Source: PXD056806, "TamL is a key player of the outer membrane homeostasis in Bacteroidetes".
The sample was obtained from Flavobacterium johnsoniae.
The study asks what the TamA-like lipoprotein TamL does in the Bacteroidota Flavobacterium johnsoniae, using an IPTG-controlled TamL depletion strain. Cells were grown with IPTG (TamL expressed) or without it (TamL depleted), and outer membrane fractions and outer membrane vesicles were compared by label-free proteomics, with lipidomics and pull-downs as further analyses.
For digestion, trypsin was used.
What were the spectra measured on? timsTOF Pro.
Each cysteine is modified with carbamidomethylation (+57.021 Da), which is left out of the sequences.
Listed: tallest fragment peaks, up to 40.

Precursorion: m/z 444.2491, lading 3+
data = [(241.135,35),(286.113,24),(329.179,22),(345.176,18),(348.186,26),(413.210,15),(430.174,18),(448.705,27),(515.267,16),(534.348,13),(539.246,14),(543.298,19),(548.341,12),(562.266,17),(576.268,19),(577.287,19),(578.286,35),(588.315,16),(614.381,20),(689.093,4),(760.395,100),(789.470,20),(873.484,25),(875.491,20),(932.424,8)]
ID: SLGSLIALYEHK
Posterior probability: 90%
Other contenders: n/a
Mods: none | Monoisotopic mass: 1329.7293 Da | Error: -2.8 ppm | Matched intensity: 31% | Bond coverage: 5 of 11 | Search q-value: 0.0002 | Protein: Glucose-6-phosphate isomerase (pgi, A0A1M5S0I3) | Position in protein: 481-492 | Organism: Flavobacterium johnsoniae | Stretches of unproven order: S1-S4, A7-L8, E10-K12
Explained peaks: {"y3": 413.21, "y4": 576.27, "y6": 760.40, "y7": 873.48, "b4": 345.18}